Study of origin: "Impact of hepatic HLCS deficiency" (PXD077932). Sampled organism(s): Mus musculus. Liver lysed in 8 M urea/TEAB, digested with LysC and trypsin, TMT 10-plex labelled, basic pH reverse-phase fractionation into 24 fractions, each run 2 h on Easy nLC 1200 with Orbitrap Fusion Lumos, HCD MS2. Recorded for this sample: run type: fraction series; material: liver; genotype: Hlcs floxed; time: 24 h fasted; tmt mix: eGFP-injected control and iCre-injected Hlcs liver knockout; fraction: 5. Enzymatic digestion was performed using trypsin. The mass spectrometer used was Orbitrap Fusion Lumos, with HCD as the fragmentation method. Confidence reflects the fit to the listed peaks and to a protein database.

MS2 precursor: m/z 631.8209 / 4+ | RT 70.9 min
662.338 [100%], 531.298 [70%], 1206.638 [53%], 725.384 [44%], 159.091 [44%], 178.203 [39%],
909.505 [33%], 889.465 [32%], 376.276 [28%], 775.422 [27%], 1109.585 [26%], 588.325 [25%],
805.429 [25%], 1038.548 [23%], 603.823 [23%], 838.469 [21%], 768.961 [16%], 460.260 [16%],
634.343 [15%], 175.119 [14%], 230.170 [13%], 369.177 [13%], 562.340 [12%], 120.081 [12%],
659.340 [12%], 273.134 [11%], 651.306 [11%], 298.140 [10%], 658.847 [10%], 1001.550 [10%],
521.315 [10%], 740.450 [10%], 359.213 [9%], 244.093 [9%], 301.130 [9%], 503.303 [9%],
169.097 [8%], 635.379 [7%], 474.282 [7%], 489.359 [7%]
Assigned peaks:
175.119,y1
474.282,y3
588.325,y4
725.384,y5
838.469,y6
909.505,y7
1038.548,y8
1109.585,y9
1206.638,y10
603.823,y10++
359.213,b1
460.260,b2
531.298,b3
662.338,b4
775.422,b5
889.465,b6
658.847,y11-H2O++
659.340,y11-NH3++
503.303,a3
634.343,a4
169.097,internal PA
244.093,internal DQ
273.134,internal NW-CO
298.140,internal PAE
301.130,internal NW
369.177,internal PAEA
159.091,imm. W
230.170,whole tag
First choice: (+229.16)-ETAMINWDQPAEAIHNWIR (secure, 99%)
Elemental formula: C110[13C]4H171N30[15N]O32S; Monoisotopic mass: 2523.2532 Da; Mass error: +0.5 ppm; Backbone bonds with an ion: 15 of 18; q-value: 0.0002; Source protein: Cytosolic 10-formyltetrahydrofolate dehydrogenase (Aldh1l1, Q8R0Y6); Neutral mass: 2523.254 Da; Order not fixed by the main ion series: W7-Q9, W17-I18